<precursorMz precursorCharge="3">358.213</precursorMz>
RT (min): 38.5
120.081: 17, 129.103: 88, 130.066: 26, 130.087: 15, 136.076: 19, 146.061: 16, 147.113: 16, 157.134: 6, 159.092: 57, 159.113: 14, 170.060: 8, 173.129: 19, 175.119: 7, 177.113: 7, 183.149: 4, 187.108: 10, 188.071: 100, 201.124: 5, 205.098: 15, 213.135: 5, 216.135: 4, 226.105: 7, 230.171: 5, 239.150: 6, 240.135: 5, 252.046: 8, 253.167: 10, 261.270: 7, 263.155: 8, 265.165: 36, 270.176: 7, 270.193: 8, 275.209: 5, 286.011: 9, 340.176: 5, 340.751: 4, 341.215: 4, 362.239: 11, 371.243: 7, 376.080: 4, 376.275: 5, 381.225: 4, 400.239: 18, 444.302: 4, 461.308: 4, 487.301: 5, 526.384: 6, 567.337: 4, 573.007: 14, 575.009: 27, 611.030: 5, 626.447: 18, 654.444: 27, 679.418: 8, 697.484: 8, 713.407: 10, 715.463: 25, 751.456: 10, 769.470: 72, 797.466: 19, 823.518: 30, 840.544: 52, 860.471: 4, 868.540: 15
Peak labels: [(205.098, "y1"), (270.193, "b2"), (526.384, "b4"), (654.444, "b6"), (769.470, "b7"), (868.540, "b8"), (253.167, "b2-NH3"), (751.456, "b7-H2O"), (626.447, "a6"), (840.544, "a8"), (159.092, "Imm-W")]
Peptide call: IRKKGADVW (confidence 0.99)
Modified residues: none; Source protein: Protein S100-A8 (S100A8, P05109); Position in protein: 46-54; Protein's organism: Homo sapiens; Neutral mass: 1071.617 Da; Residues the ladder does not order: I1-R2, G5-A6

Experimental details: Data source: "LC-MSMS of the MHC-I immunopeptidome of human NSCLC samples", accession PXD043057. The sample originates from Homo sapiens. Sample conditions: material: lung tumor tissue; clinical group: non-small cell lung carcinoma; extract: MHC class I immunoprecipitation (W6/32), eluted peptides. Digestion protocol: none (no protease). These spectra were measured on orbitrap.